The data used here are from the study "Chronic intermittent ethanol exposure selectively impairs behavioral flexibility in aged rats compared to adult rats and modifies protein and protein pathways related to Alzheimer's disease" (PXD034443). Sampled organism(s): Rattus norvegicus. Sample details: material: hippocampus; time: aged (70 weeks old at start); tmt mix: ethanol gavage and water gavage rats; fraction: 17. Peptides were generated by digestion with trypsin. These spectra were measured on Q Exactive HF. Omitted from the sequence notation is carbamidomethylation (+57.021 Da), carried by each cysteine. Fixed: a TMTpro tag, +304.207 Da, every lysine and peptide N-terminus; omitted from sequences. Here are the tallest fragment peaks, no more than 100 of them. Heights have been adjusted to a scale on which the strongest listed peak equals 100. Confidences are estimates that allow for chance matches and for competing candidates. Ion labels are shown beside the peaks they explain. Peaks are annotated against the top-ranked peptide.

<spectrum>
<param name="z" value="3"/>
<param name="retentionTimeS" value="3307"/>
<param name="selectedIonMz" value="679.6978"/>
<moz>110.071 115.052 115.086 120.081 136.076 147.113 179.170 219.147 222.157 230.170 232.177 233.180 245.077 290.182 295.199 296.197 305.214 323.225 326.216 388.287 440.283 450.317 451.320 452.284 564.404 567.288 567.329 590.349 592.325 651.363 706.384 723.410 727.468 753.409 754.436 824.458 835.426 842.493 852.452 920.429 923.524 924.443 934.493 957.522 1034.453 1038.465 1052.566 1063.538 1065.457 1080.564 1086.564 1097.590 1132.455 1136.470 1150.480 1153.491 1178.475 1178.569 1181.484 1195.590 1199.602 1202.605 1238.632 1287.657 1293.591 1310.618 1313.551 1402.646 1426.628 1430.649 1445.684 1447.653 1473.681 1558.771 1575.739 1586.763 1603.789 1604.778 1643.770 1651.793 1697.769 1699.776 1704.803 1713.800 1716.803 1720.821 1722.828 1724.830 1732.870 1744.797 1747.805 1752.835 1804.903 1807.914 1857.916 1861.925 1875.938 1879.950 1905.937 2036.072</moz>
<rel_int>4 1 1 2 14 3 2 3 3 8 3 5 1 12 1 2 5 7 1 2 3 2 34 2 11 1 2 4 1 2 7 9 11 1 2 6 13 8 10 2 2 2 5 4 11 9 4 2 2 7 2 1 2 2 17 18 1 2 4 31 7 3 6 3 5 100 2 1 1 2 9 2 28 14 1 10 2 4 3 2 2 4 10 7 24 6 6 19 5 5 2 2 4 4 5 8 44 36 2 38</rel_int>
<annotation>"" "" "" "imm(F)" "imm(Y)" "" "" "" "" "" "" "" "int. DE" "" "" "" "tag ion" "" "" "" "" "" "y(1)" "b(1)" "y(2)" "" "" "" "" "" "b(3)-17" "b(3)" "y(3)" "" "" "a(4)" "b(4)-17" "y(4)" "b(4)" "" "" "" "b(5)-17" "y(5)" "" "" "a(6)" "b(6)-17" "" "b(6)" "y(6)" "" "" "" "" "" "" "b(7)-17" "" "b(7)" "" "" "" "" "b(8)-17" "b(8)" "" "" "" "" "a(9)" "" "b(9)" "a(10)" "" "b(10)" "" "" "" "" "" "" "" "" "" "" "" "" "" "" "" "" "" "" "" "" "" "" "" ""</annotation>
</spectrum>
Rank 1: FRDEVEDDYIK
Confidence: 98%
Alternatives: -
Chemical formula: C79[13C]14H143N17[15N]4O29; From protein: SPARC/osteonectin, cwcv and kazal like domains proteoglycan 2 (Spock2, A0ABK0M3A9); Protein positions: 61-71; Taxon: Rattus norvegicus; Observed mass: 2036.072 Da